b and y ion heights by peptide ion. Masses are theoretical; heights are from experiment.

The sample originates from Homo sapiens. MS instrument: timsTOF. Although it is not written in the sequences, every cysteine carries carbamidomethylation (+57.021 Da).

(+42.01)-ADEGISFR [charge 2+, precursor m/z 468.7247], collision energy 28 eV
229.082	11	b2
322.187	9	y2
409.219	30	y3
415.146	9	b4
522.303	18	y4
579.325	61	y5
615.262	6	b6
708.367	100	y6
823.394	63	y7

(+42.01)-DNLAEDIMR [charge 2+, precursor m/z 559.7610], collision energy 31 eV
272.088	40	b2
306.159	33	y2
419.243	36	y3
456.209	39	b4
534.270	10	y4
663.313	100	y5
734.350	47	y6
813.362	14	b7
847.434	58	y7

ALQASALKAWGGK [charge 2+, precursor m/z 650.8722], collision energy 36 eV
261.156	73	y3
313.187	73	b3
447.235	40	y4
518.272	72	y5
542.293	63	b6
646.367	43	y6
655.377	100	b7
759.451	21	y7
830.488	55	y8
854.509	29	b9
917.520	65	y9
988.557	63	y10
1097.610	27	b11
1116.616	52	y11
1229.700	61	y12

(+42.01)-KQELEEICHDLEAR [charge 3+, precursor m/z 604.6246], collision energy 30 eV
246.156	30	y2
370.688	15	y6²⁺
450.703	42	y7²⁺
456.737	50	b7²⁺
488.283	37	y4
507.245	52	y8²⁺
541.298	25	b4
571.767	70	y9²⁺
603.310	91	y5
605.282	76	b9²⁺
636.288	49	y10²⁺
662.796	44	b10²⁺
670.341	35	b5
692.830	75	y11²⁺
719.338	57	b11²⁺
740.369	16	y6
757.351	100	y12²⁺
783.859	52	b12²⁺
799.383	28	b6
821.380	51	y13²⁺
900.399	40	y7
912.467	17	b7
1013.483	27	y8
1072.498	20	b8
1384.653	19	y11

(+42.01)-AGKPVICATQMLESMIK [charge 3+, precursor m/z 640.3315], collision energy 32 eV
384.707	100	b7²⁺
495.293	44	b5
607.312	25	y5
608.377	40	b6
656.309	77	y11²⁺
720.396	26	y6
762.385	25	y13²⁺
768.407	19	b7
839.444	19	b8
851.437	25	y7
979.495	26	y8
1068.551	26	b10
1080.543	40	y9
1199.591	18	b11
1312.675	23	b12

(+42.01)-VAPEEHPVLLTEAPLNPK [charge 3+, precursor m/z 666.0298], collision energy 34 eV
213.123	23	b2
244.166	18	y2
284.676	44	y5²⁺
358.208	41	y3
435.240	33	y8²⁺
451.224	12	b8²⁺
471.293	26	y4
491.782	38	y9²⁺
507.766	32	b9²⁺
564.308	28	b10²⁺
568.261	24	b5
568.345	100	y5
639.382	94	y6
646.385	37	y12²⁺
705.320	26	b6
714.872	17	b13²⁺
714.914	25	y13²⁺
763.398	28	b14²⁺
768.425	28	y7
779.435	29	y14²⁺
843.957	31	y15²⁺
869.473	86	y8
892.483	33	y16²⁺
901.441	8	b8
928.002	51	y17²⁺
982.557	38	y9
1014.525	28	b9
1095.641	16	y10
1127.609	15	b10
1194.709	10	y11
1291.762	17	y12
1357.700	15	b12
1428.737	20	b13
1428.821	11	y13

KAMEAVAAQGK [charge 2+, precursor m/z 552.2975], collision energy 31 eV
200.139	3	b2
204.134	8	y2
331.180	16	b3
332.193	23	y3
403.230	42	y4
460.222	16	b4
474.267	68	y5
531.260	12	b5
573.336	44	y6
630.328	28	b6
644.373	77	y7
701.365	32	b7
772.402	30	b8
773.415	73	y8
900.461	23	b9
904.456	83	y9
957.482	13	b10
975.493	100	y10

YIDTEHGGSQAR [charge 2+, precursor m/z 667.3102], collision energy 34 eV
246.156	21	y2
277.155	18	b2
374.215	26	y3
392.182	25	b3
461.247	21	y4
493.229	40	b4
518.268	34	y5
575.290	99	y6
622.272	22	b5
712.349	100	y7
759.331	35	b6
816.352	25	b7
841.391	23	y8
873.374	13	b8
942.439	20	y9
1057.466	29	y10
1159.501	11	b11
1170.550	9	y11

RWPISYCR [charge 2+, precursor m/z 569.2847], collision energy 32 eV
343.188	25	b2
440.240	20	b3
498.213	46	y3
553.325	15	b4
585.245	48	y4
640.357	44	b5
698.329	33	y5
795.382	100	y6
803.420	46	b6
963.451	43	b7
981.461	25	y7

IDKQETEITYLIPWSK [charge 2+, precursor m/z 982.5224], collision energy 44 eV
234.145	72	y2
357.213	100	b3
485.272	52	b4
517.277	90	y4
630.361	77	y5
743.445	71	y6
844.405	47	b7
1007.556	84	y8
1058.536	72	b9
1120.640	41	y9
1221.600	36	b10
1249.683	43	y10
1334.684	34	b11
1447.768	67	b12
1479.773	59	y12

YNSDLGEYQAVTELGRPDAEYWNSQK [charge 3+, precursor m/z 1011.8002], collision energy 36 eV
278.114	81	b2
365.146	23	b3
476.246	54	y4
480.173	100	b4
593.257	96	b5
619.278	44	y10²⁺
650.278	28	b6
662.326	30	y5
697.328	40	y11²⁺
725.839	32	y12²⁺
779.321	27	b7
846.902	29	y14²⁺
897.426	73	y15²⁺
898.926	46	b16²⁺
942.384	21	b8
946.961	64	y16²⁺
947.453	57	b17²⁺
982.479	61	y17²⁺
1025.469	32	y8
1046.508	34	y18²⁺
1070.443	20	b9
1128.040	35	y19²⁺
1141.480	22	b10
1192.561	45	y20²⁺
1221.072	44	y21²⁺
1237.548	29	y10
1240.548	36	b11
1277.614	53	y22²⁺
1279.577	29	b22²⁺
1335.128	31	y23²⁺
1336.599	31	b23²⁺
1378.644	32	y24²⁺
1380.115	54	b24²⁺
1435.665	18	y25²⁺
1583.722	15	b14